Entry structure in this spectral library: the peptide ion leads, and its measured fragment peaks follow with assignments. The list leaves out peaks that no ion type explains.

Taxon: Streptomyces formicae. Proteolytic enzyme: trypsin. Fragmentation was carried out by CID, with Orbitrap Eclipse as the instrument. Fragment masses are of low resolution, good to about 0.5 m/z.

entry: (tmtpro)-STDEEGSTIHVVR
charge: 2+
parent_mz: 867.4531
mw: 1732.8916
ions:
  392.27: 9  # b1
  510.32: 13  # y4
  608.34: 68  # b3
  609.20: 5  # b3 iso1
  623.43: 5  # y5
  681.38: 29  # b10(2+)
  724.49: 10  # y6
  730.87: 23  # b11(2+)
  737.32: 26  # b4
  780.42: 13  # b12(2+)
  811.35: 5  # y7
  858.46: 47  # parent-H2O(2+)
  997.60: 25  # y9
  998.72: 5  # y9 iso1
  1010.39: 6  # b7
  1093.51: 8  # b8-H2O
  1108.52: 9  # y10-H2O
  1111.55: 5  # b8
  1126.61: 100  # y10
  1127.53: 14  # y10 iso1
  1206.55: 18  # b9-H2O
  1223.52: 6  # y11-H2O
  1224.52: 21  # b9
  1241.58: 10  # y11
  1342.66: 18  # y12
  1361.68: 11  # b10
  1460.71: 6  # b11
  1559.79: 29  # b12
  1560.74: 9  # b12 iso1
Conf.: 99%

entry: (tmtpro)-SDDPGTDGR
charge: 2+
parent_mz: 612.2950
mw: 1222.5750
ions:
  232.12: 7  # y2
  430.27: 2  # y4-H2O
  505.31: 5  # y5
  507.25: 7  # b2
  584.38: 6  # y6-H2O
  594.34: 100  # a3
  602.32: 49  # y6
  622.34: 47  # b3
  717.32: 2  # y7
  992.46: 10  # b7
Conf.: 95%

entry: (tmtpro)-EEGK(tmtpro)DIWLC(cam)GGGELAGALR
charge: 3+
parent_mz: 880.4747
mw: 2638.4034
ions:
  563.30: 13  # b2
  584.31: 100  # b5(2+)
  600.33: 19  # y6
  640.84: 43  # b6(2+)
  733.81: 51  # b7(2+)
  790.44: 63  # b8(2+)
  870.51: 19  # b9(2+)
  900.48: 38  # y10
  1020.43: 22  # b13(2+)
  1039.54: 27  # y17(2+)
  1060.49: 59  # y11
  1061.42: 22  # y11 iso1
  1077.02: 16  # b14(2+)
  1103.55: 16  # y18(2+) or b15-H2O(2+)
  1173.57: 43  # y12
  1174.58: 17  # y12 iso1
  1233.07: 20  # b18(2+)
  1359.63: 47  # y13
  1360.61: 16  # y13 iso1
  1472.70: 48  # y14
  1473.65: 39  # y14 iso1
Conf.: 99%